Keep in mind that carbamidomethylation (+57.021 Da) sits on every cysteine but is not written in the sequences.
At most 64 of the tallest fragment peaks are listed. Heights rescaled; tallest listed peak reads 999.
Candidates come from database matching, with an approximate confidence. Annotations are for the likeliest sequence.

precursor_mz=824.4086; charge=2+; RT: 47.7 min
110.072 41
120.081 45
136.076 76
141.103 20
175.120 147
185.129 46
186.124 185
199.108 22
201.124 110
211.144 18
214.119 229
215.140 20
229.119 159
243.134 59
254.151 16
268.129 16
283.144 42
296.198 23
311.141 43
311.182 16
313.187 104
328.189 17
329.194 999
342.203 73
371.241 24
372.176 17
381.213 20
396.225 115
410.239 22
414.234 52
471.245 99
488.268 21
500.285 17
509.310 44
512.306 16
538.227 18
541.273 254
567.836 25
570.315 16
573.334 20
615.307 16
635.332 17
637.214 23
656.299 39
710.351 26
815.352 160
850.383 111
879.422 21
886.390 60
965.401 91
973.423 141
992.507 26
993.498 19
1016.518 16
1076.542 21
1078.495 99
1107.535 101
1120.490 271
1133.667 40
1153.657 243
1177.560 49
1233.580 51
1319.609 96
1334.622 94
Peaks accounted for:
| m/z | ion |
|---|---|
| 110.072 | immonium H |
| 175.120 | y1+ |
| 201.124 | a2+ |
| 215.140 | internal EL-CO |
| 229.119 | b2+ |
| 243.134 | internal EL |
| 311.182 | y3-H2O+ |
| 328.189 | internal VLD |
| 329.194 | y3+ |
| 342.203 | b3+ |
| 372.176 | internal ELE |
| 471.245 | b4+ |
| 541.273 | y5+ |
| 570.315 | b5+ |
| 656.299 | y6+ |
| 710.351 | y13++ |
| 850.383 | y8+ |
| 965.401 | y9+ |
| 992.507 | b9+ |
| 1078.495 | y10+ |
| 1107.535 | b10+ |
| 1177.560 | y11+ |
| 1319.609 | b12+ |
Likeliest peptide: VELEVLDGHDPDPGR - 99%
PTMs: none
Chemical formula: C70H110N20O26
Error: +7.7 ppm
Measured neutral mass: 1646.803 Da
Residues the ladder does not order: V1-E2, G8-H9, P11-D12, P13-G14

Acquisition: The sample under study is from Homo sapiens. Tandem mass spectra were obtained by HCD.